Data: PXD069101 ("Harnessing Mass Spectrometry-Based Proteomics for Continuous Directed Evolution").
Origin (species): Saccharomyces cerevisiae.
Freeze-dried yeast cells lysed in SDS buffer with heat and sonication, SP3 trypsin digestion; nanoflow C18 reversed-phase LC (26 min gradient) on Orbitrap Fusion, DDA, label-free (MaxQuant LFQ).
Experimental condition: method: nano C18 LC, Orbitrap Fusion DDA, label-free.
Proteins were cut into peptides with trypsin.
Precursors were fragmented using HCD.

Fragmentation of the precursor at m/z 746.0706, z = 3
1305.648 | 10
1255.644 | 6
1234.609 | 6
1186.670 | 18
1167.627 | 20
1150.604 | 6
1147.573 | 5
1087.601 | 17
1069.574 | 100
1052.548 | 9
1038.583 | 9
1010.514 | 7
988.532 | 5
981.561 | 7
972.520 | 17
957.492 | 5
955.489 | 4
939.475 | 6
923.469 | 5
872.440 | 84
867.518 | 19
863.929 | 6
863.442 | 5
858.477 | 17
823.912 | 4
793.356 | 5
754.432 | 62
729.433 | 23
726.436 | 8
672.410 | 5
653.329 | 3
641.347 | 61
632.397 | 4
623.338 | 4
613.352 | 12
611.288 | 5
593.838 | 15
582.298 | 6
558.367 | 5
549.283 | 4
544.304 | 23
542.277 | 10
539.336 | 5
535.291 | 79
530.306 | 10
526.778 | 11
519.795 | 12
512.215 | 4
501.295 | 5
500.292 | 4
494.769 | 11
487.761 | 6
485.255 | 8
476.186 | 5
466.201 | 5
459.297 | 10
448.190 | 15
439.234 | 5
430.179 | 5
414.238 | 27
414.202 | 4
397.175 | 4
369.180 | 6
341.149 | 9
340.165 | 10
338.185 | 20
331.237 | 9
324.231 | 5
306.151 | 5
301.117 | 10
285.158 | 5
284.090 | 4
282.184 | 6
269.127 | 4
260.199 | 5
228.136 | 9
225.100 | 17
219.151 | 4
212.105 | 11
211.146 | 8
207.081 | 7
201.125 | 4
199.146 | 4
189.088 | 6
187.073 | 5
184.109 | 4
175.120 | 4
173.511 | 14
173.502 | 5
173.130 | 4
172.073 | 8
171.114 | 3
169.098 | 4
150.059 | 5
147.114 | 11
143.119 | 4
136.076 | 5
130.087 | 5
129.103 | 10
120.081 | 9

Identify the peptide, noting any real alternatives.
SHLFGVILNGEPNEGNVQALK
How sure: 0.99

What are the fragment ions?
* 147.114 = y1
* 260.199 = y2
* 331.237 = y3
* 459.297 = y4
* 558.367 = y5
* 672.410 = y6
* 729.433 = y7
* 858.477 = y8
* 972.520 = y9
* 1069.574 = y10
* 535.291 = y10^2
* 1255.644 = y12
* 225.100 = b2
* 338.185 = b3
* 485.255 = b4
* 542.277 = b5
* 641.347 = b6
* 754.432 = b7
* 867.518 = b8
* 981.561 = b9
* 1038.583 = b10
* 519.795 = b10^2
* 1167.627 = b11
* 129.103 = y1-H2O
* 130.087 = y1-NH3
* 955.489 = y9-NH3
* 1052.548 = y10-NH3
* 526.778 = y10-NH3^2
* 623.338 = b6-H2O
* 1150.604 = b11-NH3
* 613.352 = a6
* 726.436 = a7
* 172.073 = NG internal
* 184.109 = PN-CO internal
* 187.073 = GE internal
* 212.105 = PN internal
* 228.136 = LN internal
* 285.158 = LNG internal
* 301.117 = NGE internal
* 341.149 = EPN internal
* 414.202 = LNGE internal
* 512.215 = PNEGN internal
* 611.288 = PNEGNV internal
* 120.081 = immonium F

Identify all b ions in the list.
b2, b3, b4, b5, b6, b7, b8, b9, b10 and b11.

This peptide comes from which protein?
Dethiobiotin synthetase (BIO4, P53630), residues 178 to 198.

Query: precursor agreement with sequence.
Expected m/z 746.0622; deviation +11.3 ppm.

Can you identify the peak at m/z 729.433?
The signal at m/z 729.433 corresponds to y7, namely the last 7 residues (GNVQALK), charge 1+.